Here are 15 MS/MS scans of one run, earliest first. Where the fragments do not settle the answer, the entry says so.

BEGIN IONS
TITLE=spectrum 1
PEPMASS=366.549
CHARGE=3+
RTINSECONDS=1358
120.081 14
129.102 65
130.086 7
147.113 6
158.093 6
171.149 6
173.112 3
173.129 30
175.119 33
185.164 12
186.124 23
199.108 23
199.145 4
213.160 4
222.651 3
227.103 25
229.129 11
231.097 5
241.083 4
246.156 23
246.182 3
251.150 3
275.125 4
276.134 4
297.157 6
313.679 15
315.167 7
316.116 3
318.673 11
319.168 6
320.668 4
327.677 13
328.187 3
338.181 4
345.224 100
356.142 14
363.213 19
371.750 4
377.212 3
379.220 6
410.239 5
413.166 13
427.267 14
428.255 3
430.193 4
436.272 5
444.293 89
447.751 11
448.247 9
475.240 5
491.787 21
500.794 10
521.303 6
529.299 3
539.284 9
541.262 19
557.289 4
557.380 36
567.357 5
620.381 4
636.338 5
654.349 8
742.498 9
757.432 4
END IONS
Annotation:
- 175.119: y1 +R
- 246.156: y2 +A
- 345.224: y3 +V
- 444.293: y4 +V
- 222.651: y4^2
- 557.380: y5 +L
- 742.498: y7 +GK
- 371.750: y7^2
- 436.272: y8^2 +E
- 500.794: y9^2 +E
- 227.103: b2 +PE
- 356.142: b3 +E
- 413.166: b4 +G
- 541.262: b5 +K
- 654.349: b6 +L
- 327.677: b6^2
- 377.212: b7^2 +V
- 158.093: y1-NH3
- 229.129: y2-NH3
- 427.267: y4-NH3
- 491.787: y9-H2O^2
- 636.338: b6-H2O
- 318.673: b6-H2O^2
- 199.108: a2
- 171.149: int(VV-CO)
- 185.164: int(LV-CO)
- 186.124: int(GK)
- 199.145: int(VV)
- 213.160: int(LV)
- 297.157: int(EGK-H2O)
- 315.167: int(EGK)
- 316.116: int(EEG)
First choice: PEEGKLVVAR
Confidence in the match: high, 99%
Intensity explained: 67% | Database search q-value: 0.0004 | Neutral mass: 1096.625 Da

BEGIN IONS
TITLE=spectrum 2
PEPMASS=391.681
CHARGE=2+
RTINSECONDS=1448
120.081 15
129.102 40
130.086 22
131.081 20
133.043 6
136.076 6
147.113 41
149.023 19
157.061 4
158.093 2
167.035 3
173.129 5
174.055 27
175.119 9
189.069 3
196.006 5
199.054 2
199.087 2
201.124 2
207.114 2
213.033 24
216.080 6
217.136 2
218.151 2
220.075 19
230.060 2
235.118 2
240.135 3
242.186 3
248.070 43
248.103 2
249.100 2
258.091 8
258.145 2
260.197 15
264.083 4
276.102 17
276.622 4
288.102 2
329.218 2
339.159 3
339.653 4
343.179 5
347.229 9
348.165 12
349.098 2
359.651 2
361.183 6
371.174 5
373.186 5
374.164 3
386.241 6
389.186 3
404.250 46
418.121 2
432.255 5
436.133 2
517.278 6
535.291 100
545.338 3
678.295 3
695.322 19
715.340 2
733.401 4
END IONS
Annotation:
- 147.113: y1 +K
- 260.197: y2 +L
- 347.229: y3 +S
- 404.250: y4 +G
- 535.291: y5 +M
- 695.322: y6 +C(cam)
- 348.165: y6^2
- 248.070: b2 +SC(cam)
- 436.133: b4 +MG
- 129.102: y1-H2O
- 130.086: y1-NH3
- 242.186: y2-H2O
- 329.218: y3-H2O
- 386.241: y4-H2O
- 517.278: y5-H2O
- 678.295: y6-NH3
- 339.159: y6-H2O^2
- 339.653: y6-NH3^2
- 230.060: b2-H2O
- 418.121: b4-H2O
- 220.075: a2
- 173.129: int(SL-CO)
- 189.069: int(MG)
- 201.124: int(SL)
- 240.135: int(GSL-H2O)
- 258.091: int(MGS-H2O)
- 258.145: int(GSL)
- 276.102: int(MGS)
- 349.098: int(C(cam)MG)
- 389.186: int(MGSL)
- 133.043: Imm-C(cam)
First choice: SC(cam)MGSLK
Confidence in the match: high, 99%
Intensity explained: 69% | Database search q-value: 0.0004 | Neutral mass: 781.347 Da

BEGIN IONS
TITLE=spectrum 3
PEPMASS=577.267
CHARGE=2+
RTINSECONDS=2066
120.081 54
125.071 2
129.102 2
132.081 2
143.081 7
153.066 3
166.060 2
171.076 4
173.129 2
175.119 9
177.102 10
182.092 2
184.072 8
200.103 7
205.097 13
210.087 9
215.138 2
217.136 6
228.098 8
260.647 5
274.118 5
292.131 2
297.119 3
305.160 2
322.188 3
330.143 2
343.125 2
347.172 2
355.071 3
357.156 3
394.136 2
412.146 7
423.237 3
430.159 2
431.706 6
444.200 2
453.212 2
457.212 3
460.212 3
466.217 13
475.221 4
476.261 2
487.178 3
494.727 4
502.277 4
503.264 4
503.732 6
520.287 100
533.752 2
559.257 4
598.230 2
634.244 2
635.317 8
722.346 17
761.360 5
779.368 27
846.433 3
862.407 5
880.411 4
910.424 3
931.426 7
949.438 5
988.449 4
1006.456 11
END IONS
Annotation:
- 175.119: y1 +R
- 322.188: y2 +F
- 423.237: y3 +T
- 520.287: y4 +P
- 635.317: y5 +D
- 722.346: y6 +S
- 779.368: y7 +G
- 862.407: y8 +T(-h2o)
- 431.706: y8^2
- 949.438: y9 +S
- 475.221: y9^2
- 1006.456: y10 +G
- 503.732: y10^2
- 205.097: b2 +FG
- 292.131: b3 +S
- 634.244: b7
- 305.160: y2-NH3
- 502.277: y4-H2O
- 503.264: y4-NH3
- 761.360: y7-H2O
- 931.426: y9-H2O
- 466.217: y9-H2O^2
- 988.449: y10-H2O
- 494.727: y10-H2O^2
- 274.118: b3-H2O
- 357.156: b4-H2O
- 177.102: a2
- 143.081: int(ST(-h2o)-CO)
- 153.066: int(ST(-h2o)-H2O)
- 171.076: int(ST(-h2o))
- 210.087: int(GST(-h2o)-H2O)
- 228.098: int(GST(-h2o))
- 343.125: int(T(-h2o)GSD)
- 120.081: Imm-F
First choice: FGST(-h2o)GSDPTFR
Confidence in the match: fairly high, 85%
Intensity explained: 80% | Neutral mass: 1152.519 Da

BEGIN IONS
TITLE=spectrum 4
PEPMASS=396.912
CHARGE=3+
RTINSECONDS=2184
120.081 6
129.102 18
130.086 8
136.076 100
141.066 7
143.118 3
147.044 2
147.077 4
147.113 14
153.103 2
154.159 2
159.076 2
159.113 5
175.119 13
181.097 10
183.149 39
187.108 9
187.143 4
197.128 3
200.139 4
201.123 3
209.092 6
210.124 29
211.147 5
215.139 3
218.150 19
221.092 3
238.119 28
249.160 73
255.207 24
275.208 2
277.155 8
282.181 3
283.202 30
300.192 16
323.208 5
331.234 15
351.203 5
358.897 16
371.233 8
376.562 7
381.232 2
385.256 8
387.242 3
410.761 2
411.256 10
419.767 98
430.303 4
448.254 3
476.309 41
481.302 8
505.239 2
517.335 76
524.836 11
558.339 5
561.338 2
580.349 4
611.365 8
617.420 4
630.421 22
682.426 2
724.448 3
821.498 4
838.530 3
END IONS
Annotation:
- 175.119: y1 +R
- 385.256: y3 +PL
- 838.530: y7
- 419.767: y7^2
- 476.309: y8^2 +I
- 524.836: y9^2 +P
- 141.066: b2 +GT(-h2o)
- 238.119: b3 +P
- 351.203: b4 +I
- 448.254: b5 +P
- 561.338: b6 +L
- 611.365: y5-NH3
- 724.448: y6-NH3
- 821.498: y7-NH3
- 410.761: y7-H2O^2
- 411.256: y7-NH3^2
- 210.124: a3
- 323.208: a4
First choice: GT(-h2o)PIPLSRPLR
Confidence in the match: fairly high, 85%
Intensity explained: 32% | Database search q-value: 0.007 | Neutral mass: 1187.714 Da

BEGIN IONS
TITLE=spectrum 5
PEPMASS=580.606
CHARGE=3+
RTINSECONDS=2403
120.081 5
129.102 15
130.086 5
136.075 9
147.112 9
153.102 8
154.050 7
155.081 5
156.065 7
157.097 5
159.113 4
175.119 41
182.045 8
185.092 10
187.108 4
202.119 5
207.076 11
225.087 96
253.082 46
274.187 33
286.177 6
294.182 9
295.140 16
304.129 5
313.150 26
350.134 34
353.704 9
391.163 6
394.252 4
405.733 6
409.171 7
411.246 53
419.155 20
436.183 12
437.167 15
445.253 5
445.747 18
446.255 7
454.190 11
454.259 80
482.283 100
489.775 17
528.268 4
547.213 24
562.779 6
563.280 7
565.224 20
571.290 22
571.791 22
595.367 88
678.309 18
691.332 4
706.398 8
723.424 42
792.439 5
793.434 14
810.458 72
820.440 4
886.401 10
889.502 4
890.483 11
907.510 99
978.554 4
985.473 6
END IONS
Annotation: none made
First choice: no confident match
Neutral mass: 1738.796 Da

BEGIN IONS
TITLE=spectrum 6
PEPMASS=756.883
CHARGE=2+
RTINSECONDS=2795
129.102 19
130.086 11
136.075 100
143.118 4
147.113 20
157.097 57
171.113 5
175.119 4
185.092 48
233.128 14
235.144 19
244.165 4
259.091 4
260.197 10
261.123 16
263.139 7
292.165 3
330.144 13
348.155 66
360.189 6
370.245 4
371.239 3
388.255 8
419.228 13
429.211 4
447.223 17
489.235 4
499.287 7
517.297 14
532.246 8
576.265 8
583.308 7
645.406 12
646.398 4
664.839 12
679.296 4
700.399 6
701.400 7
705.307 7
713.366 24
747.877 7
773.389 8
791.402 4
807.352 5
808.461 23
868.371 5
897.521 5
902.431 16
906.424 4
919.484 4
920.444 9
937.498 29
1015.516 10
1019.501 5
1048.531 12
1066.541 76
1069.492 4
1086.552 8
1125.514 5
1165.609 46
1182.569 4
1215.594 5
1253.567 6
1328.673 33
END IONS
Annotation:
- 147.113: y1 +K
- 260.197: y2 +L
- 388.255: y3 +Q
- 517.297: y4 +E
- 808.461: y6 +YK
- 937.498: y7 +E
- 1066.541: y8 +E
- 1165.609: y9 +V
- 583.308: y9^2
- 1328.673: y10 +Y
- 664.839: y10^2
- 713.366: y11^2 +P
- 185.092: b2 +SP
- 348.155: b3 +Y
- 447.223: b4 +V
- 576.265: b5 +E
- 705.307: b6 +E
- 868.371: b7 +Y
- 1125.514: b9 +KE
- 1253.567: b10 +Q
- 129.102: y1-H2O
- 130.086: y1-NH3
- 370.245: y3-H2O
- 499.287: y4-H2O
- 919.484: y7-H2O
- 1048.531: y8-H2O
- 330.144: b3-H2O
- 429.211: b4-H2O
- 157.097: a2
- 419.228: a4
- 747.877: prec-H2O^2
- 233.128: int(PY-CO)
- 235.144: int(YV-CO)
- 259.091: int(EE)
- 261.123: int(PY)
- 263.139: int(YV)
- 292.165: int(YK)
- 360.189: int(PYV)
- 489.235: int(PYVE)
- 136.075: Imm-Y
First choice: SPYVEEYKEQLK
Confidence in the match: high, 99%
Intensity explained: 84% | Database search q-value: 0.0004 | Neutral mass: 1511.751 Da

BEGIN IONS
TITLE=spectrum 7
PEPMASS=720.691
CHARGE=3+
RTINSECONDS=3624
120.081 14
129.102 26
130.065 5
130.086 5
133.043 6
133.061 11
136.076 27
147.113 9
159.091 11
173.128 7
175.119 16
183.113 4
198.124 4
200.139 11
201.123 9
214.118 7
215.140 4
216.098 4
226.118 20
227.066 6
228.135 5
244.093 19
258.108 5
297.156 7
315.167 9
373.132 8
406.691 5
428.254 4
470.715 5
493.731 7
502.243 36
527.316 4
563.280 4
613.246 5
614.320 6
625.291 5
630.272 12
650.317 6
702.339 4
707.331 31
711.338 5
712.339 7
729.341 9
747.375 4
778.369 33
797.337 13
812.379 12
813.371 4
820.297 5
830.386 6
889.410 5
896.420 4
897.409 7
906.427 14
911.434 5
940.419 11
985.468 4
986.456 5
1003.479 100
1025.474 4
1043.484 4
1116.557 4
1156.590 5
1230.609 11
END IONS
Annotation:
- 175.119: y1 +R
- 563.280: y5
- 650.317: y6 +S
- 707.331: y7 +G
- 778.369: y8 +A
- 906.427: y9 +Q
- 1003.479: y10 +P
- 502.243: y10^2
- 1116.557: y11 +L
- 1230.609: y12 +N
- 244.093: b2 +DQ
- 373.132: b3 +E
- 630.272: b6 +TGV
- 729.341: b7 +V
- 830.386: b8 +T
- 1156.590: b11 +VNL
- 889.410: y9-NH3
- 985.468: y10-H2O
- 986.456: y10-NH3
- 493.731: y10-NH3^2
- 227.066: b2-NH3
- 613.246: b6-NH3
- 711.338: b7-H2O
- 812.379: b8-H2O
- 813.371: b8-NH3
- 216.098: a2
- 173.128: int(VT-CO)
- 183.113: int(VT-H2O)
- 198.124: int(PQ-CO)
- 200.139: int(NL-CO)
- 201.123: int(VT)
- 214.118: int(VN)
- 226.118: int(PQ)
- 228.135: int(NL)
- 258.108: int(QE)
- 297.156: int(PQA)
- 315.167: int(TVN)
- 712.339: b7-H2O iso1
First choice: DQETGVVTVNLPQAGSTSAER via the M+1 peak
Confidence in the match: high, 99%
Intensity explained: 69% | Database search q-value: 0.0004 | Neutral mass: 2159.051 Da (M+1 peak)

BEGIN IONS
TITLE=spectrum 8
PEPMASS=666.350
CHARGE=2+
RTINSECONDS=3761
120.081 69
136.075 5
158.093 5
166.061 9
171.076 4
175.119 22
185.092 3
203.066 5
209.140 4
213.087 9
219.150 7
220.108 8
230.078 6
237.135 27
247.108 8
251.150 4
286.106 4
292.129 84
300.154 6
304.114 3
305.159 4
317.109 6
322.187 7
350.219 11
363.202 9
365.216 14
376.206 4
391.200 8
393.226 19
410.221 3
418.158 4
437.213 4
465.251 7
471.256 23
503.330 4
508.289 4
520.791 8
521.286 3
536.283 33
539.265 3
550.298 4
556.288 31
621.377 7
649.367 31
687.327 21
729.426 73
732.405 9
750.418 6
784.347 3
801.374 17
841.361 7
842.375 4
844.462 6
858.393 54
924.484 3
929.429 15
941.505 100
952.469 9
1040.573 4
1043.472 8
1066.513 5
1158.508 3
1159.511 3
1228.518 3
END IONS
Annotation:
- 175.119: y1 +R
- 503.330: y4 +SLK
- 729.426: y6 +PE
- 365.216: y6^2
- 941.505: y8 +PD
- 471.256: y8^2
- 1040.573: y9 +V
- 520.791: y9^2
- 292.129: b3 +SGF
- 391.200: b4 +V
- 158.093: y1-NH3
- 924.484: y8-NH3
- 363.202: a4
- 185.092: int(PD-CO)
- 213.087: int(PD)
- 120.081: Imm-F
First choice: SGFVPDPESLKR
Confidence in the match: high, 99%
Intensity explained: 49% | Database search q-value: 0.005 | Neutral mass: 1330.685 Da

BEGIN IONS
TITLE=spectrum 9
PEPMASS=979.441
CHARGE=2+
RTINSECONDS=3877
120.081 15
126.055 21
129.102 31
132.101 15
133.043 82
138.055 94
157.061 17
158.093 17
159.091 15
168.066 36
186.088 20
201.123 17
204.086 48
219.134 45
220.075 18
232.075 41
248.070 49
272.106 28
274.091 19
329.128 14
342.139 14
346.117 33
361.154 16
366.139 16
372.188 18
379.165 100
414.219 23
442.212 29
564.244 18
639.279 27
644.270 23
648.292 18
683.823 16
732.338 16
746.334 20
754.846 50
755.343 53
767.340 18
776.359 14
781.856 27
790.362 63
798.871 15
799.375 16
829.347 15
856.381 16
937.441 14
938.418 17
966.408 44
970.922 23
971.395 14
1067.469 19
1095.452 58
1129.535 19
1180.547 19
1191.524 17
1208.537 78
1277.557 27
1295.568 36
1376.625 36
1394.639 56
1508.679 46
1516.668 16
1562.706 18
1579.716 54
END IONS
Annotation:
- 132.101: y1 +L
- 219.134: y2 +S
- 379.165: y3 +C(cam)
- 564.244: y5 +NA
- 1129.535: y10
- 1516.668: y14
- 272.106: b2 +C(pyrocam)K
- 329.128: b3 +G
- 442.212: b4 +L
- 644.270: b6 +SD
- 829.347: b8 +NA
- 966.408: b9 +H
- 1095.452: b10 +E
- 1208.537: b11 +L
- 1295.568: b12 +S
- 648.292: b12^2
- 1394.639: b13 +V
- 1508.679: b14 +N
- 754.846: b14^2
- 1579.716: b15 +A
- 790.362: b15^2
- 201.123: y2-H2O
- 361.154: y3-H2O
- 732.338: y7-H2O
- 1277.557: b12-H2O
- 639.279: b12-H2O^2
- 1376.625: b13-H2O
- 746.334: b14-NH3^2
- 414.219: a4
- 938.418: a9
- 1180.547: a11
- 970.922: prec-NH3^2
- 158.093: int(NA-CO)
- 186.088: int(NA)
- 220.075: int(C(cam)S-CO)
- 232.075: int(AC(cam))
- 248.070: int(C(cam)S)
- 346.117: int(NAC(cam))
- 372.188: int(SVNA)
- 133.043: Imm-C(cam)
- 755.343: b14^2 iso1
First choice: C(pyrocam)KGLSDNAHELSVNAC(cam)SL
Confidence in the match: medium, 75%
Neutral mass: 1956.867 Da

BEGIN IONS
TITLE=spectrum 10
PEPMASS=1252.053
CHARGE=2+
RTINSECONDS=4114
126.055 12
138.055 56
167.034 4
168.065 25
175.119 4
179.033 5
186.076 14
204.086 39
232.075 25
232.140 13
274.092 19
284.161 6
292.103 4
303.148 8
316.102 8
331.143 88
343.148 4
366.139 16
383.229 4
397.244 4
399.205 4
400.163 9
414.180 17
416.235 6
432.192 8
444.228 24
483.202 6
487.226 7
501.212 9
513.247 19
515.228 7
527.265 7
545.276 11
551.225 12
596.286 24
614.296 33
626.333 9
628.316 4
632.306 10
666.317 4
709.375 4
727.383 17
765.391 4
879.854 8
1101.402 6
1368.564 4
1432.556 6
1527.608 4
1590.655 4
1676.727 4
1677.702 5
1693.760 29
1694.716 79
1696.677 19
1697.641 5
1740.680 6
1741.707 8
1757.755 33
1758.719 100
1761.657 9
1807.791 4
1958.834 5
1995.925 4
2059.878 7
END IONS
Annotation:
- 175.119: y1 +R
- 232.140: y2 +G
- 551.225: y5 +GM(ox)D
- 1101.402: y9
- 1432.556: y12 +TTE
- 1758.719: y16
- 879.854: y16^2
- 1958.834: y18 +SI
- 2059.878: y19 +T
- 232.075: b2 +C(cam)A
- 331.143: b3 +V
- 444.228: b4 +I
- 545.276: b5 +T
- 632.306: b6 +S
- 487.226: y5-CH4SO
- 1694.716: y16-CH4SO
- 1740.680: y16-H2O
- 1807.791: y17-CH4SO
- 527.265: b5-H2O
- 614.296: b6-H2O
- 727.383: b7-H2O
- 303.148: a3
- 416.235: a4
First choice: C(cam)AVITSIPASATTEFQC(cam)N(deam)GM(ox)DGR
Confidence in the match: fairly high, 85%
Competing matches: C(cam)AVITSIPASATTEFQ(deam)C(cam)NGM(ox)DGR (very low, 10%)
The fragments leave the site open.
Intensity explained: 50% | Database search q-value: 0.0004 | Neutral mass: 2502.091 Da

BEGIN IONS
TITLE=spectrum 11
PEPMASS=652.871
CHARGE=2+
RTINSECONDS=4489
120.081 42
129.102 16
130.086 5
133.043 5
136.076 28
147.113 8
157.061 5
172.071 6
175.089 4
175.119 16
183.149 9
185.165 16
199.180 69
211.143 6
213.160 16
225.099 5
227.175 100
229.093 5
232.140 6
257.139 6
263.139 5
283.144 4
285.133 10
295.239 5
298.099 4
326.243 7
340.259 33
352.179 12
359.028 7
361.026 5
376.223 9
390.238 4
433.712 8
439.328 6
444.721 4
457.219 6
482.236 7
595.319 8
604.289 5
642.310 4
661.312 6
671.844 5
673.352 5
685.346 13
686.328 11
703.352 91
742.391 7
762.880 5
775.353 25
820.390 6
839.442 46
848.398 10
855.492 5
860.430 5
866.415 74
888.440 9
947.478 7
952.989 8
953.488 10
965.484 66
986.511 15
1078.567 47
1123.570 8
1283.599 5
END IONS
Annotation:
- 175.119: y1 +R
- 703.352: y5
- 352.179: y5^2
- 866.415: y6 +Y
- 433.712: y6^2
- 965.484: y7 +V
- 1078.567: y8 +I
- 227.175: b2 +LL
- 340.259: b3 +I
- 439.328: b4 +V
- 685.346: y5-H2O
- 686.328: y5-NH3
- 848.398: y6-H2O
- 947.478: y7-H2O
- 199.180: a2
- 185.165: int(IV-CO)
- 213.160: int(IV)
- 263.139: int(VY)
- 326.243: int(LIV)
- 376.223: int(IVY)
- 136.076: Imm-Y
First choice: LLIVYPW(ox)TQR
Confidence in the match: medium, 65%
Competing matches: LLIVYP(ox)WTQR (very low, 5%)
The fragments leave the site open.
Neutral mass: 1303.727 Da

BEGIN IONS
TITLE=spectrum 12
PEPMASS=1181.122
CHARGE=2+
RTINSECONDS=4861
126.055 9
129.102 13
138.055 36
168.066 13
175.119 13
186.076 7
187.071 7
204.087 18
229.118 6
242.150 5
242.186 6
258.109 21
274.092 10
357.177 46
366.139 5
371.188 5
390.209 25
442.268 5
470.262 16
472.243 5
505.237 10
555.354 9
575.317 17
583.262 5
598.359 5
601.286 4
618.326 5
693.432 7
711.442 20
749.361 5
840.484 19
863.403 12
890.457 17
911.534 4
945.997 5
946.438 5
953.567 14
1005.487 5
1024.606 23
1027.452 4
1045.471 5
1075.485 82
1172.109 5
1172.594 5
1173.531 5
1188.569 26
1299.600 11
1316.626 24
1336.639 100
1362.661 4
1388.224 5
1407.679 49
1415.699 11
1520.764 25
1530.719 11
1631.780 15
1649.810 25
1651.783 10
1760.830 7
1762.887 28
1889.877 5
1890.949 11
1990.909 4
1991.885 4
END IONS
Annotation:
- 175.119: y1 +R
- 575.317: y5
- 890.457: y8 +SLD
- 1005.487: y9 +D
- 1336.639: y12 +PYA
- 1407.679: y13 +A
- 1520.764: y14 +L
- 1649.810: y15 +E
- 1762.887: y16 +L
- 945.997: y17^2 +K
- 229.118: b2 +VE
- 357.177: b3 +Q
- 470.262: b4 +L
- 598.359: b5 +K
- 711.442: b6 +L
- 840.484: b7 +E
- 953.567: b8 +L
- 1024.606: b9 +A
- 1631.780: y15-H2O
- 693.432: b6-H2O
- 442.268: a4
- 1172.109: prec-NH3^2
- 187.071: int(AD)
- 242.150: int(QL)
- 242.186: int(LK)
- 258.109: int(EQ)
First choice: VEQLKLELAPYADSLDSEALR via the M+1 peak
Confidence in the match: high, 99%
Intensity explained: 53% | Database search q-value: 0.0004 | Neutral mass: 2360.229 Da (M+1 peak)

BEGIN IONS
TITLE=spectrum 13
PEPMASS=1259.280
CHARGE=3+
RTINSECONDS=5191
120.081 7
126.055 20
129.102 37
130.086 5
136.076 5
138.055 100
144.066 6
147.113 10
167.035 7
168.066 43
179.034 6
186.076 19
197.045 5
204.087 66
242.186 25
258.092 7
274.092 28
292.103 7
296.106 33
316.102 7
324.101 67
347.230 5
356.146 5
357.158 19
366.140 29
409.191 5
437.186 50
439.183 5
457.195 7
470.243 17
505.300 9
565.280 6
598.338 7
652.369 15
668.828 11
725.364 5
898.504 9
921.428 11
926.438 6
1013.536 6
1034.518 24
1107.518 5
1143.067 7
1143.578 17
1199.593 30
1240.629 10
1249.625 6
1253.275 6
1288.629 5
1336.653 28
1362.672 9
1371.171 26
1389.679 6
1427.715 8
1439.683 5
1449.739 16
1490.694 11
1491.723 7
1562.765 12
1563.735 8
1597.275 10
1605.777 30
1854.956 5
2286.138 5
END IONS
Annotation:
- 147.113: y1 +K
- 347.230: y3 +TV
- 505.300: y5 +GT
- 652.369: y6 +F
- 898.504: y8 +FV
- 1013.536: y9 +D
- 1199.593: y11 +GE
- 1336.653: y12 +H
- 668.828: y12^2
- 1449.739: y13 +I
- 725.364: y13^2
- 1143.067: y20^2
- 1371.171: y24^2
- 1427.715: y25^2 +L
- 1605.777: y28^2 +PC(cam)V
- 324.101: b2 +C(cam)Y
- 437.186: b3 +L
- 565.280: b4 +K
- 921.428: b7 +PC(cam)V
- 1034.518: b8 +L
- 1490.694: b12
- 1288.629: b21^2
- 129.102: y1-H2O
- 130.086: y1-NH3
- 1597.275: y28-NH3^2
- 296.106: a2
- 409.191: a3
- 1253.275: prec-NH3^3
- 242.186: int(LK)
- 258.092: int(PC(cam))
- 356.146: int(PEE)
- 357.158: int(PC(cam)V)
- 457.195: int(PEET)
- 470.243: int(PC(cam)VL)
- 120.081: Imm-F
- 136.076: Imm-Y
- 1143.578: y20^2 iso1
First choice: C(cam)YLKPC(cam)VLPEETPNGYYQIIHGEDFVFGTTVK via the M+1 peak
Confidence in the match: high, 99%
Intensity explained: 58% | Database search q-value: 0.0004 | Neutral mass: 3774.818 Da (M+1 peak)

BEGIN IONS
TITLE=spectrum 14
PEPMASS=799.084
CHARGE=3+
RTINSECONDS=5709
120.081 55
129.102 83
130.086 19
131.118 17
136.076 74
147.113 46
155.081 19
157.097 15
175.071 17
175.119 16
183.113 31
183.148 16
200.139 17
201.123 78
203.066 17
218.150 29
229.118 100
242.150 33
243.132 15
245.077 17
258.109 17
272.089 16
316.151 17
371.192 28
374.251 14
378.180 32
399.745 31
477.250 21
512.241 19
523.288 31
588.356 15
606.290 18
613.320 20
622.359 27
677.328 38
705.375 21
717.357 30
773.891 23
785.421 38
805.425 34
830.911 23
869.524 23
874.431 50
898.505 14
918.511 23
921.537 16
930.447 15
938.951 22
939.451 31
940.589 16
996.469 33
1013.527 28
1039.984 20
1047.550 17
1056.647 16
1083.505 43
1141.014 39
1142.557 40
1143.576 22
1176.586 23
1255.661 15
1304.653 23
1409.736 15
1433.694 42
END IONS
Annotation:
- 147.113: y1 +K
- 218.150: y2 +A
- 183.113: y3^2 +F
- 523.288: y5 +GT
- 622.359: y6 +V
- 785.421: y7 +Y
- 898.505: y8 +L
- 1013.527: y9 +D
- 1142.557: y10 +E
- 1255.661: y11 +L
- 1409.736: y13 +PG
- 705.375: y13^2
- 242.150: b2 +LQ
- 371.192: b3 +E
- 613.320: b5 +LE
- 129.102: y1-H2O
- 130.086: y1-NH3
- 200.139: y2-H2O
- 201.123: y2-NH3
- 120.081: Imm-F
- 136.076: Imm-Y
First choice: LQELEISGNPGLEDLYVGTFAK via the M+2 peak
Confidence in the match: high, 98%
Intensity explained: 41% | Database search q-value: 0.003 | Neutral mass: 2394.230 Da (M+2 peak)

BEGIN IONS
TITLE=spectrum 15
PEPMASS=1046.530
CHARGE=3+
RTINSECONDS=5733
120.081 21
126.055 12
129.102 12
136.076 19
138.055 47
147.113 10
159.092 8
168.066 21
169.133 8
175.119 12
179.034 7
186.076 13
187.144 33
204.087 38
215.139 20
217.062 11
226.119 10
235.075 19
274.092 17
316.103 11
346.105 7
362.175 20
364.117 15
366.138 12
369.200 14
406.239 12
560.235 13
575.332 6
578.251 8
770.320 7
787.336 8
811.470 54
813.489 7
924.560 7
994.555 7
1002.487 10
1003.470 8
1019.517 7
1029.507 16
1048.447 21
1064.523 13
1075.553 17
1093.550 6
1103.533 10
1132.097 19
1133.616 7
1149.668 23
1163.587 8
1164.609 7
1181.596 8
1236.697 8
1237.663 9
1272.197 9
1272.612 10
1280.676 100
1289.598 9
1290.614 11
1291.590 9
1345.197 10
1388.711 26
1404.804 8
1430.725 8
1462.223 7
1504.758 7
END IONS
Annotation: none made
First choice: unknown
Neutral mass: 3136.568 Da

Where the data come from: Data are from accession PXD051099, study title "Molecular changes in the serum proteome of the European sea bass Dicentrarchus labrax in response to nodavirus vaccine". organism=Dicentrarchus labrax. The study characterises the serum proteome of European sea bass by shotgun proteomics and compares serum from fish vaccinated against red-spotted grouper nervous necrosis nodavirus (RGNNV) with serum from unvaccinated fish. The protein sample was treated with trypsin for digestion. For these measurements the instrument was Orbitrap Exploris 480.